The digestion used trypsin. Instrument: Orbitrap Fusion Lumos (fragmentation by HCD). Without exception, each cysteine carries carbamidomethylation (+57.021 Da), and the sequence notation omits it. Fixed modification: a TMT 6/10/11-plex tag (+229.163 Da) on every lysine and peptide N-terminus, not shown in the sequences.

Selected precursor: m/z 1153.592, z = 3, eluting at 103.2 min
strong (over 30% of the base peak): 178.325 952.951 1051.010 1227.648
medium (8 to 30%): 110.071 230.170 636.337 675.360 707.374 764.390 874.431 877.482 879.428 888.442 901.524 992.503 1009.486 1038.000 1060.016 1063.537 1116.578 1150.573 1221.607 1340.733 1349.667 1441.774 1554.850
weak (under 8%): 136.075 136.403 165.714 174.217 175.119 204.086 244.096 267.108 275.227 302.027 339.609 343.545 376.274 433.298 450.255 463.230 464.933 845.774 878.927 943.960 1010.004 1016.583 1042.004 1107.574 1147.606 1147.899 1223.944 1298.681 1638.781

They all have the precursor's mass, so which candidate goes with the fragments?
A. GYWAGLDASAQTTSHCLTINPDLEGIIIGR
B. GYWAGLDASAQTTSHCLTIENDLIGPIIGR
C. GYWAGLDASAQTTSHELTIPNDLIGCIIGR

The peptide is GYWAGLDASAQTTSHELTIPNDLIGCIIGR (C). Totals of matched b and y ions: 13 for A, 13 for B and 22 for C.

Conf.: 99%
Ions assigned:
m/z 175.119: y1
m/z 675.360: y6
m/z 901.524: y8
m/z 1227.648: y11
m/z 1340.733: y12
m/z 1441.774: y13
m/z 1554.850: y14
m/z 450.255: b2
m/z 636.337: b3
m/z 707.374: b4
m/z 764.390: b5
m/z 877.482: b6
m/z 992.503: b7
m/z 1063.537: b8
m/z 1150.573: b9
m/z 1221.607: b10
m/z 1349.667: b11
m/z 1638.781: b14
m/z 888.442: b15++
m/z 952.951: b16++
m/z 1009.486: b17++
m/z 1060.016: b18++
m/z 879.428: b15-H2O++
m/z 943.960: b16-H2O++
m/z 1051.010: b18-H2O++
m/z 1147.899: precursor-NH3+++
m/z 267.108: internal HE
m/z 110.071: Imm-H
m/z 136.075: Imm-Y
m/z 230.170: tag ion